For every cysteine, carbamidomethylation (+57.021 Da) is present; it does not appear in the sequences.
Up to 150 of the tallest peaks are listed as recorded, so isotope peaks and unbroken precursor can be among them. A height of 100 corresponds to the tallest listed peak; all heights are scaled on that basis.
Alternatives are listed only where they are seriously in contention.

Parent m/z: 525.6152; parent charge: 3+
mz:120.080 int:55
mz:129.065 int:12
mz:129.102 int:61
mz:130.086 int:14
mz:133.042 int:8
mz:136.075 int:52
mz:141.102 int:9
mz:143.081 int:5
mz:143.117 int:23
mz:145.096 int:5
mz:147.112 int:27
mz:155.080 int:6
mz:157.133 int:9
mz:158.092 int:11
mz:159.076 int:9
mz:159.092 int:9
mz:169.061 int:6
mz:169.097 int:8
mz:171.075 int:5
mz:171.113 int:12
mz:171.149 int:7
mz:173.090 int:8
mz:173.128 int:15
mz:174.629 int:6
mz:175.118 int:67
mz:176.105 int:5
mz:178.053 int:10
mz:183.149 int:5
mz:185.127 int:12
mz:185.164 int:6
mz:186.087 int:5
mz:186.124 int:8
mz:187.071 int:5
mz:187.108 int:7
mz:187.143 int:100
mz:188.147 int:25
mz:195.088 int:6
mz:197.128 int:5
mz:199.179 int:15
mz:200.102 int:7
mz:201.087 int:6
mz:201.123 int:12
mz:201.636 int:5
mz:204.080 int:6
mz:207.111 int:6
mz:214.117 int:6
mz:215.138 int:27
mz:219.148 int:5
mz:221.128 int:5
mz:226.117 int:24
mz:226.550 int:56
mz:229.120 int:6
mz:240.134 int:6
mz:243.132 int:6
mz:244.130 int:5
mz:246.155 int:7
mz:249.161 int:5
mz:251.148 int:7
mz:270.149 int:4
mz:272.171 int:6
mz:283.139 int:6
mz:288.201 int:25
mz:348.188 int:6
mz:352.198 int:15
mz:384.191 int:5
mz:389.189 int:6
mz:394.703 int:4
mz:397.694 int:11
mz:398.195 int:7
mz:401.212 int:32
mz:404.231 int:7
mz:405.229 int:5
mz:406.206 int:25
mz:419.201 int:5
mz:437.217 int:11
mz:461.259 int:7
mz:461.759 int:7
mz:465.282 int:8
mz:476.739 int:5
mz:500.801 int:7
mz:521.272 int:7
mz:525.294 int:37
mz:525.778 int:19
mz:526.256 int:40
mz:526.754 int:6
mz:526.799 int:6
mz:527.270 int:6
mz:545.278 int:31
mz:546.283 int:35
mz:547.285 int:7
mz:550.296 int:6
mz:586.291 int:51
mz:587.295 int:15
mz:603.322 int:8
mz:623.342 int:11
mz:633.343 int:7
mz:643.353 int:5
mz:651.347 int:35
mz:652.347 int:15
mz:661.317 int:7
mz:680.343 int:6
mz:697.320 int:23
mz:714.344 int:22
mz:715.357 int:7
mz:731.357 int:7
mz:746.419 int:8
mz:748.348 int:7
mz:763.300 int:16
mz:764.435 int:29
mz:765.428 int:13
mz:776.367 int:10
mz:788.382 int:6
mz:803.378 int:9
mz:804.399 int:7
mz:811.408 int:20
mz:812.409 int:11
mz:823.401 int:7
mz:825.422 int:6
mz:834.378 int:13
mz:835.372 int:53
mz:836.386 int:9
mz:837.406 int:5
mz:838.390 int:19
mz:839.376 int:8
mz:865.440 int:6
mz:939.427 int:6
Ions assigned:
175.118,y1
401.212,y3
586.291,y5
714.344,y6
811.408,y7
406.206,y7++
527.270,y9++
215.138,b2
352.198,b3
465.282,b4
651.347,b6
764.435,b7
158.092,y1-NH3
384.191,y3-NH3
697.320,y6-NH3
397.694,y7-NH3++
603.322,y11-H2O++
197.128,b2-H2O
633.343,b6-H2O
746.419,b7-H2O
187.143,a2
283.139,int PQG
437.217,int HLGE
188.147,a2 M+1
398.195,y7-NH3++ M+1
587.295,y5 M+1
652.347,b6 M+1
812.409,y7 M+1
Sequence: ITHLGELPQGQPER
P(correct): 99%
Chemical formula: C68H111N21O22
Monoisotopic mass: 1573.8213 Da
Explained intensity: 34%
Bond coverage: 10 of 13
Neutral mass: 1573.824 Da
Residues the ladder does not order: I1-T2, G10-Q11, P12-E13

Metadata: Experimental condition: material: tomb wall material. Peptides were generated by digestion with trypsin. Run on Orbitrap Exploris 480.